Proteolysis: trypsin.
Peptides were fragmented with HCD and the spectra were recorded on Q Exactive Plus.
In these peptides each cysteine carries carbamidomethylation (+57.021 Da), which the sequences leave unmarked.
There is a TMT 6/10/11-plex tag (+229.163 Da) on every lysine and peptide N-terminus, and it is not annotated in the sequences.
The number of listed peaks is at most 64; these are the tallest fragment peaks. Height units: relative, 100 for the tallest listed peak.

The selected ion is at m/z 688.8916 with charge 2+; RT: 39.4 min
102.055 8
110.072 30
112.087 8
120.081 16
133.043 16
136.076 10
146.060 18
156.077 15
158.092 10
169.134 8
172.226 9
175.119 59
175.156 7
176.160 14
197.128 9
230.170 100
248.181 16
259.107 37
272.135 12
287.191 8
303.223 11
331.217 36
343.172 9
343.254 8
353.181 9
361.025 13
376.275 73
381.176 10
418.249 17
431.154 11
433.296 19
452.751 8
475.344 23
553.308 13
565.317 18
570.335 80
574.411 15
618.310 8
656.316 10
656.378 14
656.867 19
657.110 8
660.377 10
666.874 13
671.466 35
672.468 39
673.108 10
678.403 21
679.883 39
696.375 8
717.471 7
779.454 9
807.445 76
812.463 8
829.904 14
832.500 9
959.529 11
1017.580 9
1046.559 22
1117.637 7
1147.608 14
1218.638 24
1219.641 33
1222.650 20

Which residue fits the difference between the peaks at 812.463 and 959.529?
The residue mass of phenylalanine (F) is 147.068, which matches the gap of 147.066.

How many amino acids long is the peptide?
10 residues long.

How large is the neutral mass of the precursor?
The m/z less the proton mass (1.00728), all multiplied by 2, is 1375.769 Da.

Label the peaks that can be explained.
* 102.055 = imm. E
* 112.087 = imm. R-NH3
* 120.081 = imm. F
* 158.092 = y1-NH3
* 175.119 = y1
* 230.170 = intact tag
* 272.135 = y2-NH3
* 303.223 = a1
* 331.217 = b1
* 343.172 = y3-NH3
* 418.249 = b2
* 553.308 = y5-NH3
* 565.317 = b3
* 570.335 = y5
* 678.403 = b4
* 679.883 = prec-H2O(2+)
* 779.454 = a5
* 807.445 = b5
* 812.463 = y7
* 959.529 = y8
* 1017.580 = b7
* 1046.559 = y9

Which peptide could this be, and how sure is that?
TSFLEPLANR
How sure: 0.99

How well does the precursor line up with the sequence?
Computed m/z 688.8904, giving +1.7 ppm error.

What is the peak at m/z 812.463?
m/z 812.463: y7, the last 7 residues (LEPLANR), charge 1+.

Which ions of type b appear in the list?
b1, b2, b3, b4, b5 and b7.